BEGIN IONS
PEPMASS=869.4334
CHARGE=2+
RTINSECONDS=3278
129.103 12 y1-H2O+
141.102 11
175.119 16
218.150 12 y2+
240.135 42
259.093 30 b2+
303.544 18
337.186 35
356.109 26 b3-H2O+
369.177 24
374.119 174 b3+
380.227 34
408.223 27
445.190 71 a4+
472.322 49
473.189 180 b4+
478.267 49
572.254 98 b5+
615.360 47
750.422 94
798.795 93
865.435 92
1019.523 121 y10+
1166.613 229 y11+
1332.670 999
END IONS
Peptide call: (fo)-TEDVVFVQTTSADVAK (confidence 0.40)
Observed mass: 1736.852 Da

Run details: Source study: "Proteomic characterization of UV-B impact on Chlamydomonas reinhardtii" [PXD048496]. The sample comes from Chlamydomonas reinhardtii. Recorded for this sample: material: cells, membrane-enriched pellet; treatment: UV-B; time: 16 h; medium: High Salt Medium. The digesting enzyme was trypsin. MS instrument: Q Exactive HF.